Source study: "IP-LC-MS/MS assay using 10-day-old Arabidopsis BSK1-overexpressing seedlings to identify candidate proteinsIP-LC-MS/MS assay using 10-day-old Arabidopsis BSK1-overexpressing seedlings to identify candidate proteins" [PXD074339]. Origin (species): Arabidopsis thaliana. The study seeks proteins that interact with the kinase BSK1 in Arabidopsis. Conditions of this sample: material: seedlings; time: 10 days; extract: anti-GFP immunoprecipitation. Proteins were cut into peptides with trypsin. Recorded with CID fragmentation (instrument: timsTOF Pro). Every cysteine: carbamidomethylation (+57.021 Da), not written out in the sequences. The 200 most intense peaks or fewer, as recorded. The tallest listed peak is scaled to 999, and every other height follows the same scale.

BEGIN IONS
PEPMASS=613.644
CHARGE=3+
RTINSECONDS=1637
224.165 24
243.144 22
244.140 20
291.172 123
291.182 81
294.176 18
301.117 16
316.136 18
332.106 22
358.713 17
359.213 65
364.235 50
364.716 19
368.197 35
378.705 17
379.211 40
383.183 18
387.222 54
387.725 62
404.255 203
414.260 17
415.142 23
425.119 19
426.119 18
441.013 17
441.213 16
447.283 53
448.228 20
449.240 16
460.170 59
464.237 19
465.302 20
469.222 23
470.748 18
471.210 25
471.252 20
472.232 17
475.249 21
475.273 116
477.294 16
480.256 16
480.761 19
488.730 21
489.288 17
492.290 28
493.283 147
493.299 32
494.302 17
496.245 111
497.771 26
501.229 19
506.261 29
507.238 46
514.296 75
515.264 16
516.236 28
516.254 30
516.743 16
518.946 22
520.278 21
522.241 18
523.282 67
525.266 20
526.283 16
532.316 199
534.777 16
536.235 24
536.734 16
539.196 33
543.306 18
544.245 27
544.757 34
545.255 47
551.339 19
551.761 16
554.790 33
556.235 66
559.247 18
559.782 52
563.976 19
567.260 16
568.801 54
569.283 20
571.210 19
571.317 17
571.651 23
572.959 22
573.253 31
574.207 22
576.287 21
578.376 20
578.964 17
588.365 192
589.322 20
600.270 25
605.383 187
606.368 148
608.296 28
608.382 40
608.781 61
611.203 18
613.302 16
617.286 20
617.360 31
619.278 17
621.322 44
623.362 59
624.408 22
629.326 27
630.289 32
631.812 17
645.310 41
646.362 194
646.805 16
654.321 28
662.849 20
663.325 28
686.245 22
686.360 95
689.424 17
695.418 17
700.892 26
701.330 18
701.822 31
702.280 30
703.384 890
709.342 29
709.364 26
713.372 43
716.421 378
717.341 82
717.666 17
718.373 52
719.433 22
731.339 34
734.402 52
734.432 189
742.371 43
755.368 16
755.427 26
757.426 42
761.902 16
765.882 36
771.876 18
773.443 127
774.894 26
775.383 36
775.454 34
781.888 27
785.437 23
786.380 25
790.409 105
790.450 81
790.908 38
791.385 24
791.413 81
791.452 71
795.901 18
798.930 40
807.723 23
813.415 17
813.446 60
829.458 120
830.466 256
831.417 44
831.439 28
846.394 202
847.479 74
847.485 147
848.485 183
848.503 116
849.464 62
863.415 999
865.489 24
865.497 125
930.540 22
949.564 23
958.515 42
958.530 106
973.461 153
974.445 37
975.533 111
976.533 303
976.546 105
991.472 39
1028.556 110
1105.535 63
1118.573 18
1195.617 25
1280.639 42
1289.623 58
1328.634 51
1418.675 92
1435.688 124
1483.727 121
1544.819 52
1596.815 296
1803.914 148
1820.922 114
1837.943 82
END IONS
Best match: EILHIQGGQCGNQIGSK [confident]
Calculated monoisotopic mass: 1837.9105 Da; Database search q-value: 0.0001; Order taken from the database: E1-I2, G15-K17
Peaks accounted for:
291.172	y3+
404.255	y4+
532.316	y5+
646.362	y6+
703.384	y7+
863.415	y8+
991.472	y9+
496.245	y9++
617.286	y12++
1483.727	y14+
742.371	y14++
1596.815	y15+
493.283	b4+
606.368	b5+
734.432	b6+
976.533	b9+
654.321	b12++
1435.688	b13+
774.894	b14++
629.326	y6-NH3+
686.360	y7-NH3+
846.394	y8-NH3+
973.461	y9-H2O+
974.445	y9-NH3+
516.236	y10-NH3++
544.757	y11-NH3++
608.296	y12-H2O++
608.781	y12-NH3++
475.273	b4-H2O+
716.421	b6-H2O+
358.713	b6-H2O++
773.443	b7-H2O+
830.466	b8-H2O+
831.439	b8-NH3+
958.515	b9-H2O+
480.256	b9-NH3++
559.782	b10-H2O++
1289.623	b12-H2O+
645.310	b12-H2O++
1418.675	b13-NH3+
709.342	b13-H2O++
765.882	b14-H2O++
578.376	a5+
332.106	internal CGN
379.211	internal HIQ
460.170	internal QCGN
480.761	b9-NH3++ iso1